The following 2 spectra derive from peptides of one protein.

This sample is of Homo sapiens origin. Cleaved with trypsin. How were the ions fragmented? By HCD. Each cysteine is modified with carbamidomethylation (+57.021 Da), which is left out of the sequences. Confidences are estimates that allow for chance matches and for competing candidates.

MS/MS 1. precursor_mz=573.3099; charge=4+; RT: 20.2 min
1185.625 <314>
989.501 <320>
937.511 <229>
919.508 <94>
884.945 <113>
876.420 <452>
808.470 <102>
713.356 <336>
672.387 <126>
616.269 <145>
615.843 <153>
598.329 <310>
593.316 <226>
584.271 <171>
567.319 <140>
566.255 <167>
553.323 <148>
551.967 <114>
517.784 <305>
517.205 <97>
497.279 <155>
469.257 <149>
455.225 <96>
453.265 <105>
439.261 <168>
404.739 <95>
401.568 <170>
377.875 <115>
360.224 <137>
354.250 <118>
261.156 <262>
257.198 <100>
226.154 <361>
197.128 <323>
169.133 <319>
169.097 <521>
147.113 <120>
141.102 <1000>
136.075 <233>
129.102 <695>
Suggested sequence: APPKKPDNKEPVLYDTHVNK
Chance of being right: 0.99
Peak identities: 147.113 [y1] | 261.156 [y2] | 360.224 [y3] | 497.279 [y4] | 598.329 [y5] | 713.356 [y6] | 876.420 [y7] | 989.501 [y8] | 1185.625 [y10] | 593.316 [y10²⁺] | 884.945 [y15²⁺] | 169.097 [b2] | 129.102 [y1-H2O] | 141.102 [a2] | 169.133 [int(PV-CO)] | 197.128 [int(PV)] | 226.154 [int(PK)] | 257.198 [int(KK)] | 354.250 [int(PKK)] | 455.225 [int(KPDN)] | 517.205 [int(YDTH)] | 584.271 [int(PDNKE)] | 136.075 [Y immonium]

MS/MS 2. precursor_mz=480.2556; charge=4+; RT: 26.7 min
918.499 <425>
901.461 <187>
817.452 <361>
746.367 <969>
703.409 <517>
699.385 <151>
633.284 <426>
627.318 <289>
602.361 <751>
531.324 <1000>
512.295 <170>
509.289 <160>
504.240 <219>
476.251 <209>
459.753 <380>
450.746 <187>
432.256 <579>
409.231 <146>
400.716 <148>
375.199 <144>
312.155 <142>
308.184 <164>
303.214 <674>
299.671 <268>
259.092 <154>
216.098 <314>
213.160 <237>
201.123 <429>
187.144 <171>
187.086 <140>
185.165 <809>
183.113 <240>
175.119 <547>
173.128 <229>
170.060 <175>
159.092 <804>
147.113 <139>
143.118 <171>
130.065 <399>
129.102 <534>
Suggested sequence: KKAEWEEVTNTAVEKR
Chance of being right: 0.99
Peak identities: 175.119 [y1] | 303.214 [y2] | 432.256 [y3] | 531.324 [y4] | 602.361 [y5] | 703.409 [y6] | 817.452 [y7] | 409.231 [y7²⁺] | 918.499 [y8] | 459.753 [y8²⁺] | 509.289 [y9²⁺] | 129.102 [b2²⁺] | 400.716 [y7-NH3²⁺] | 450.746 [y8-H2O²⁺] | 173.128 [int(VT-CO)] | 183.113 [int(VT-H2O)] | 201.123 [int(VT)] | 216.098 [int(TN)] | 259.092 [int(EE)] | 159.092 [W immonium]

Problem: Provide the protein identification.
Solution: Titin (TTN, Q8WZ42).